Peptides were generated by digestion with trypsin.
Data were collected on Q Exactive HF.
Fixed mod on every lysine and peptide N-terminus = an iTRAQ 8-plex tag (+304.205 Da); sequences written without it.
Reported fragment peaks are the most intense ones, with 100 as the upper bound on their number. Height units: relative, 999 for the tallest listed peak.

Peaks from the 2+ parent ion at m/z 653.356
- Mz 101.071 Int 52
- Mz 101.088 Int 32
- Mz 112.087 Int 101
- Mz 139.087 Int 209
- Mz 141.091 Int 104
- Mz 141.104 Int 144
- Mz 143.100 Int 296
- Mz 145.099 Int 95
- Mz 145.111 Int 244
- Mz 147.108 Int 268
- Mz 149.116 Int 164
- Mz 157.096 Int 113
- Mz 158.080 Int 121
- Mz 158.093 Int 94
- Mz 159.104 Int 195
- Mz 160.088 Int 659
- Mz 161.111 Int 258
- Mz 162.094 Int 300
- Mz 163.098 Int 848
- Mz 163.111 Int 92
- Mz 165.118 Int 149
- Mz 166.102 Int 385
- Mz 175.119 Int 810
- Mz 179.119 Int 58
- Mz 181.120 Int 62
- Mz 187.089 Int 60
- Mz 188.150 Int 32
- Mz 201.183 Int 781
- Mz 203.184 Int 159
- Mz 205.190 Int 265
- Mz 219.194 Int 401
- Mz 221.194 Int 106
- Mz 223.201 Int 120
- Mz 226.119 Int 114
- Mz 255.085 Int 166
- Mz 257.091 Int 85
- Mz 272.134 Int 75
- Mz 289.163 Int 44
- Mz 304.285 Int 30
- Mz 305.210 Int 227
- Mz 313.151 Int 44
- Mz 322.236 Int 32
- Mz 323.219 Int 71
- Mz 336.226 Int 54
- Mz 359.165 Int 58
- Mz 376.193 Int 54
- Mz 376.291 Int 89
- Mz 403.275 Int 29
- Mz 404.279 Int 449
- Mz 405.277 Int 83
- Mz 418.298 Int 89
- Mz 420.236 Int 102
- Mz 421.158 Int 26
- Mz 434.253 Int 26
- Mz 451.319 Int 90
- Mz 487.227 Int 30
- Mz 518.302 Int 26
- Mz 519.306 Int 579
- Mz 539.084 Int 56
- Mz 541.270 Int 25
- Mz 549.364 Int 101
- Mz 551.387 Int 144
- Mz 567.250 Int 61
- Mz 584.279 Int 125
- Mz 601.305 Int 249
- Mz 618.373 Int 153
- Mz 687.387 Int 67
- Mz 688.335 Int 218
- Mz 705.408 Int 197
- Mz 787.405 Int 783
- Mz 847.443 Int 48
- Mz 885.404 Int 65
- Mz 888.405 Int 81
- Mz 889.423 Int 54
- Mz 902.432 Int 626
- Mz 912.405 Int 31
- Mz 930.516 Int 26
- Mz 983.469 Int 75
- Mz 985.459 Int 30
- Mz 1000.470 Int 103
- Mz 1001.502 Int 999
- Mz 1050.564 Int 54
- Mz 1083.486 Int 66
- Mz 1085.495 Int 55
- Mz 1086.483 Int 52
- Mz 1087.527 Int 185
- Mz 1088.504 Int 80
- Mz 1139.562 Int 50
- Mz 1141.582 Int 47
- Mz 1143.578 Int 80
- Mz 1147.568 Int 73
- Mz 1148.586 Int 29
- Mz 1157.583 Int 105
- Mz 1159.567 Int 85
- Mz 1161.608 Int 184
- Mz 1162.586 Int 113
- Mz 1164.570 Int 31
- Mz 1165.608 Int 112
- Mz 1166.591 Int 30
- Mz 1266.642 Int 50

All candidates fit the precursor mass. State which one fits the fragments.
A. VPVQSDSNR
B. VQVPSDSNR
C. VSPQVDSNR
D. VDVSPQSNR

Answer: D, VDVSPQSNR. Totals of matched b and y ions: 6 for A, 6 for B, 6 for C and 12 for D.

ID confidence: 99%
What each peak is: 175.119 y1 | 289.163 y2 | 376.193 y3 | 601.305 y5 | 688.335 y6 | 787.405 y7 | 902.432 y8 | 404.279 b1 | 519.306 b2 | 618.373 b3 | 705.408 b4 | 930.516 b6 | 158.093 y1-NH3 | 272.134 y2-NH3 | 359.165 y3-NH3 | 487.227 y4-NH3 | 584.279 y5-NH3 | 885.404 y8-NH3 | 376.291 a1 | 313.151 internal SPQ | 101.071 immonium Q | 112.087 immonium R-NH3 | 305.210 intact tag